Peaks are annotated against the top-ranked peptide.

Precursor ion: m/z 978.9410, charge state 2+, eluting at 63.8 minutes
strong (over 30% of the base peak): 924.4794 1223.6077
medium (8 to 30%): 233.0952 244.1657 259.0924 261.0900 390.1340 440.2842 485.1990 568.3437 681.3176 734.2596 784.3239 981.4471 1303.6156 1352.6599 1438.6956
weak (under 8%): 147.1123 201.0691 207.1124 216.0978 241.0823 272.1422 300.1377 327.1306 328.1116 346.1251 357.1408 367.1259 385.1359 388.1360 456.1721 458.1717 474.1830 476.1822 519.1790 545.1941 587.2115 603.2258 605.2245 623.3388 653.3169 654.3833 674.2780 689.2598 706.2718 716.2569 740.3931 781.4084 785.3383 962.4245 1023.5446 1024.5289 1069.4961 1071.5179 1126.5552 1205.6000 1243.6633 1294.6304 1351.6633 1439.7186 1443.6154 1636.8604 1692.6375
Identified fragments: 147.1123 y1, 201.0691 int(PC), 216.0978 int(SGA), 233.0952 a2, 241.0823 int(EE-18), 244.1657 y2, 259.0924 int(EE), 261.0900 b2, 300.1377 int(PCV), 328.1116 int(EES-18), 346.1251 int(EES), 357.1408 int(PSGN[Deamidated]), 388.1360 int(EEE), 390.1340 b3, 440.2842 y4, 485.1990 int(PSGN[Deamidated]GA), 519.1790 b4, 568.3437 y6, 706.2718 a7, 716.2569 b7-18, 734.2596 b7, 740.3931 y8, 924.4794 y10, 1023.5446 y11, 1126.5552 y12, 1205.6000 y13-18, 1223.6077 y13, 1351.6633 y15, 1352.6599 y15 13C, 1438.6956 y16
Ranking:
- MEEESGAPCVPSGN[Deamidated]GAPVPK, probability 98%
Modifications: deamidation on N14 | Formula: C81H129N21O31S2 | Calculated mass: 1955.8605 Da | Mass error: +3.6 ppm | Bond coverage: 13 of 19 | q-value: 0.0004 | Protein's organism: Rattus norvegicus | Residues the ladder does not order: M1-E2, G6-A7, P11-S12, G13-N14, G15-A16, P17-V18

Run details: Source organism: Rattus norvegicus. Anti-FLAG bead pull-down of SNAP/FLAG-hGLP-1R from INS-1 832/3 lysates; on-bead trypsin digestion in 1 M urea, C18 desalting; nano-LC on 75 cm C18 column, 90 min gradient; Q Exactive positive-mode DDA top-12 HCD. Sample details: material: beta cell line (insulinoma cells); extract: anti-FLAG co-immunoprecipitate, on-bead tryptic digest. Proteins were cut into peptides with trypsin. Which instrument and fragmentation? Q Exactive and HCD.